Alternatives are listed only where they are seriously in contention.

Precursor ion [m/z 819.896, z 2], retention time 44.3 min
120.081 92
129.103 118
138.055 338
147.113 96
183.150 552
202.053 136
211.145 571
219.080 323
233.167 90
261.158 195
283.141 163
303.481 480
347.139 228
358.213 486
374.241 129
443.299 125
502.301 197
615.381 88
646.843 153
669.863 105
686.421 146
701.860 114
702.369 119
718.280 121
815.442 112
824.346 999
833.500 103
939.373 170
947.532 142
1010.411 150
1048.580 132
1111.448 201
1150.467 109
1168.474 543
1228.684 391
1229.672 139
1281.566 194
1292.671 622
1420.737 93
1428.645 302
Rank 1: AM(+15.99)QPM(+15.99)TNFAIQLNK
How sure: high
Intensity explained: 33% | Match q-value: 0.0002 | Protein match: AP complex subunit beta (AP-1-2beta, Q24253) | Order not fixed by the main ion series: A1-M2, P4-M5
Peak labels:
mz,ion
120.081,immonium F
129.103,y1-H2O
147.113,y1
219.080,b2
261.158,y2
283.141,b3-CH4SO
347.139,b3
374.241,y3
502.301,y4
615.381,y5
646.843,y11^2+
686.421,y6
701.860,y12-H2O^2+
833.500,y7
947.532,y8
1048.580,y9
1292.671,y11
1420.737,y12

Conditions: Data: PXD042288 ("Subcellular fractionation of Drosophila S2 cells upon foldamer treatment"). The sample under study is from Drosophila melanogaster. Sample conditions: material: cultured cells; medium: Schneider's Drosophila medium; time: 48 h. The proteins underwent trypsin digestion. Instrument: Q Exactive HF, HCD.